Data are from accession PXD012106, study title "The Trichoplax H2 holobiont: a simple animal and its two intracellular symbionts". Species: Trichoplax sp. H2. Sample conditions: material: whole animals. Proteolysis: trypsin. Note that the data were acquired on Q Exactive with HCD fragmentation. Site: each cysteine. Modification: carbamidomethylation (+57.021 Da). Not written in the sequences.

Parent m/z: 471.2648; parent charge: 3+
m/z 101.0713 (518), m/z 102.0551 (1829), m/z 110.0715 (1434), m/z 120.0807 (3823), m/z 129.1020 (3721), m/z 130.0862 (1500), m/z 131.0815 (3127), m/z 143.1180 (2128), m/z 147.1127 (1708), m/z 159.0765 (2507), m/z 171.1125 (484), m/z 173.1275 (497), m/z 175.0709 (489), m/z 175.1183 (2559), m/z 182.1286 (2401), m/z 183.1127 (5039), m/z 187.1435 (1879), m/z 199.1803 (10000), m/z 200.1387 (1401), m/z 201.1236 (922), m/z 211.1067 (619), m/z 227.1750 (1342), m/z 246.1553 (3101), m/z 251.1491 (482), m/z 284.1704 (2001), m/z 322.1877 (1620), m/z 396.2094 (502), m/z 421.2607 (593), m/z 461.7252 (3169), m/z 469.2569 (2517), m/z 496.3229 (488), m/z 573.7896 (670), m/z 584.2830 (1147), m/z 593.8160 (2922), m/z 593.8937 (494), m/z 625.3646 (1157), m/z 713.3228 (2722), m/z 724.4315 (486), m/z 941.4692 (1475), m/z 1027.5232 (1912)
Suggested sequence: IISASSEVEVIHK 0.99
Modified residues: none
Monoisotopic mass: 1410.7718 Da
Precursor error: +0.5 ppm
Backbone bonds with an ion: 6 of 12
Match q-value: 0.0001
Measured neutral mass: 1410.773 Da
Stretches of unproven order: S3-E7, V10-I11
Assigned peaks: 147.1127: y1; 284.1704: y2; 496.3229: y4; 625.3646: y5; 724.4315: y6; 227.1750: b2; 129.1020: y1-H2O; 130.0862: y1-NH3; 199.1803: a2; 102.0551: imm E; 110.0715: imm H